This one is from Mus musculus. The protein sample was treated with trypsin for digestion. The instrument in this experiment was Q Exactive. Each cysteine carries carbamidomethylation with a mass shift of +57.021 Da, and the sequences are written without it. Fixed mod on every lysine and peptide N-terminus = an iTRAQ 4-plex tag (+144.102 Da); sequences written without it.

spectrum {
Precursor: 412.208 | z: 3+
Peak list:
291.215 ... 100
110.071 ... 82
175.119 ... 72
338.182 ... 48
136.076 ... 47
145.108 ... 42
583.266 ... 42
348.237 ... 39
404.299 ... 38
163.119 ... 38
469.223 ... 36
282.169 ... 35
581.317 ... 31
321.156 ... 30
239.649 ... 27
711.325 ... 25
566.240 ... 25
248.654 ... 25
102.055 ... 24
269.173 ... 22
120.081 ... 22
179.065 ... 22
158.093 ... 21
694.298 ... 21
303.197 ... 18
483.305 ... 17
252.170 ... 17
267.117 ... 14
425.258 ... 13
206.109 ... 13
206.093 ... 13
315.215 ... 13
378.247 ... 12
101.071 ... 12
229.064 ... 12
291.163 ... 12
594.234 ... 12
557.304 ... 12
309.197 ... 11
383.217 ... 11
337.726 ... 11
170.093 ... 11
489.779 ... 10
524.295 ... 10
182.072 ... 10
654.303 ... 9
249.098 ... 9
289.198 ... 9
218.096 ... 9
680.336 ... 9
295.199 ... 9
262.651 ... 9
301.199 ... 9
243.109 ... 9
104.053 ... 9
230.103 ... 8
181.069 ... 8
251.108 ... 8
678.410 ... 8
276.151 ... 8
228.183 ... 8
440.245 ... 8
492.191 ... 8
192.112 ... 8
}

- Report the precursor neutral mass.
  1233.602 Da, from (m/z − 1.00728) × 3.

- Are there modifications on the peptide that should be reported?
  The answer is no.

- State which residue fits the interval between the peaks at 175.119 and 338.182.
  The interval measures 163.063 and matches tyrosine (Y), residue mass 163.063.

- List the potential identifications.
  HELGANMYR
Estimated confidence: 99%

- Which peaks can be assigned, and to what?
  175.119  y1
338.182  y2
469.223  y3
583.266  y4
654.303  y5
711.325  y6
282.169  b1
206.109  b2^2
524.295  b3
262.651  b3^2
581.317  b4
291.163  b4^2
158.093  y1-NH3
321.156  y2-NH3
566.240  y4-NH3
694.298  y6-NH3
383.217  a2
243.109  int GAN
102.055  immonium E
104.053  immonium M
110.071  immonium H
136.076  immonium Y
145.108  cleaved tag

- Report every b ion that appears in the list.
  b1, b2, b3 and b4.

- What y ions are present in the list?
  y1, y2, y3, y4, y5 and y6.

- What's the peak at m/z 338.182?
  The peak at m/z 338.182 is y2: the last 2 residues (YR), charge 1+.